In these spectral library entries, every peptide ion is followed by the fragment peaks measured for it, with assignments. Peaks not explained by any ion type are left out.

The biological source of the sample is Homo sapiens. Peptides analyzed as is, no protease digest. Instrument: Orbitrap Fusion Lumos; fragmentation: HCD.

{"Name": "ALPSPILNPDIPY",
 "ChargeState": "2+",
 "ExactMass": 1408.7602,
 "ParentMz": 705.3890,
 "mz_values": [136.08,157.13,167.08,182.08,183.15,185.09,185.13,211.14,212.10,213.09,228.13,264.13,279.13,282.15,324.23,326.17,327.13,395.23,438.27,440.21,508.31,579.35,604.30,622.36,650.35,692.44,789.45,806.48,1000.55,1001.53,1018.56,1114.62,1131.64],
 "intensity_values": [14,30,16,12,22,32,17,22,29,64,25,12,999,14,24,45,27,71,53,48,64,34,26,121,31,43,35,43,12,20,43,29,45],
 "annotation": ["Y immonium","a2","internal PS-H2O","y1","internal LP-CO","internal PS","b2","internal LP","internal NP","internal PD","internal LN","internal PSP-H2O","y2","internal PSP","internal PIL","internal PDI","internal NPD","internal LPSP","internal PILN","internal LNPD","internal PSPIL","b6","y5","internal PSPILN","internal PILNPD","b7","b8-NH3","b8","b10-H2O","b10-NH3","b10","b11-NH3","b11"]}
How sure: very strong

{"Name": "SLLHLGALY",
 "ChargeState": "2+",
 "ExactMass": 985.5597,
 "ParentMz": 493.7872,
 "mz_values": [110.07,136.08,173.13,182.08,201.12,223.16,242.15,251.15,295.17,308.17,346.71,355.24,364.23,379.21,421.26,423.27,433.26,451.27,536.31,536.36,546.34,564.35,593.38,603.36,621.37,664.41,673.37,674.40,692.41,777.50,786.45,787.48,805.49],
 "intensity_values": [66,408,193,813,48,27,25,84,91,15,12,10,56,66,13,59,11,193,11,65,17,189,17,23,221,185,23,114,999,115,82,50,304],
 "annotation": ["H immonium","Y immonium","a2","y1","b2","internal LH-CO","internal LGA","internal LH","y2","internal HLG","b7(2+)","internal LGAL","internal LLH","internal HLGA","internal LHLG","a4","b4-H2O","b4","y5","a5","b5-H2O","b5","a6","b6-H2O","b6","a7","y6","b7-H2O","b7","a8","y7","b8-H2O","b8"]}
How sure: very strong

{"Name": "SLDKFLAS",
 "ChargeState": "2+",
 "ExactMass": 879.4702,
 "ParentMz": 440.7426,
 "mz_values": [120.08,159.08,173.13,177.09,201.12,316.15,332.20,357.21,391.20,444.25,460.29,504.28,547.32,563.32,565.34,573.30,591.31,662.35,676.40,680.36,686.39,704.40,775.44],
 "intensity_values": [79,50,999,111,143,25,29,24,124,53,46,155,86,28,30,115,159,106,35,192,25,142,35],
 "annotation": ["F immonium","y2-H2O","a2","y2","b2","b3","internal FLA","internal LDK","internal DKF","b4","internal KFLA","internal LDKF","y5-H2O","a5","y5","b5-H2O","b5","y6-H2O","a6","y6","b6-H2O","b6","b7"]}
How sure: very strong

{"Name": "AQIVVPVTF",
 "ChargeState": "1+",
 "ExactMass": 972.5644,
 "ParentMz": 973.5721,
 "mz_values": [120.08,200.10,267.13,298.18,313.19,384.26,412.25,445.25,463.25],
 "intensity_values": [273,593,306,294,999,223,613,129,481],
 "annotation": ["F immonium","b2","y2","internal PVT","b3","a4","b4","y4-H2O","y4"]}
How sure: very strong

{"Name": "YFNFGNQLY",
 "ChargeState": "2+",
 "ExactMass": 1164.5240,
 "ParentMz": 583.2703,
 "mz_values": [120.08,136.08,182.08,277.15,283.14,295.17,311.14,319.14,425.18,572.25,854.34,871.37],
 "intensity_values": [374,999,811,55,632,49,232,139,196,67,126,111],
 "annotation": ["F immonium","Y immonium","y1","y2-H2O","a2","y2","b2","internal NFG","b3","b4","b7-NH3","b7"]}
How sure: very strong